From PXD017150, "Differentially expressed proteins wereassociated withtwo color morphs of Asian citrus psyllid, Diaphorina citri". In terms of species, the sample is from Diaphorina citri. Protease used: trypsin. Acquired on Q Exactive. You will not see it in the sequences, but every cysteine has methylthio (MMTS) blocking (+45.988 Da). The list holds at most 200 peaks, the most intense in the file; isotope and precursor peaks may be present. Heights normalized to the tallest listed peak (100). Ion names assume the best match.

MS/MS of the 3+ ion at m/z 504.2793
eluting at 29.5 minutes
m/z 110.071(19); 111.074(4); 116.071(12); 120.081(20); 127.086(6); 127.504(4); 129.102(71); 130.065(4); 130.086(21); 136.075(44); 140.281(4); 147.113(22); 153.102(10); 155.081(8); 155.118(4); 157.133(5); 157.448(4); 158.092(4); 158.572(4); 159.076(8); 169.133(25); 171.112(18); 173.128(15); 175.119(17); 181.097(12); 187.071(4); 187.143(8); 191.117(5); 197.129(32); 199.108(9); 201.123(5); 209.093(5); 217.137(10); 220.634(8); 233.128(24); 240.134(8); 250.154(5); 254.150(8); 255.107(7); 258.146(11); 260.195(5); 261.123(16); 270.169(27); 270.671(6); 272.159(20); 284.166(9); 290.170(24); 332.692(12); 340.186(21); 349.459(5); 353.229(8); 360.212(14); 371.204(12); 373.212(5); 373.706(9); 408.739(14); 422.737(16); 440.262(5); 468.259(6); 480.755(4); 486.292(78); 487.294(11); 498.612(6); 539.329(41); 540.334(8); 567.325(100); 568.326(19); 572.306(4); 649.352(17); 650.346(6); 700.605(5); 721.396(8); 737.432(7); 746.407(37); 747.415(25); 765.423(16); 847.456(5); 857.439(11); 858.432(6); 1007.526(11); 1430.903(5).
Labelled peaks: 147.113 = y1 +K, 260.195 = y2 +I, 746.407 = y7, 373.706 = y7++, 847.456 = y8 +T, 567.325 = b5, 284.166 = b5++, 332.692 = b6++ +P, 765.423 = b7 +T, 129.102 = y1-H2O, 130.086 = y1-NH3, 157.133 = a2, 539.329 = a5, 737.432 = a7, 540.334 = a5 isotope, 568.326 = b5 isotope, 747.415 = y7 isotope
First choice: LAEPRPTEVGSNIK, fairly confident
Modifications: none
Monoisotopic mass: 1509.8151 Da
Mass error: +0.6 ppm
Explained intensity: 35%
Backbone bonds with an ion: 5 of 13
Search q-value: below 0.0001
Organism: Diaphorina citri
Precursor neutral mass: 1509.816 Da
Stretches of unproven order: L1-R5, E8-N12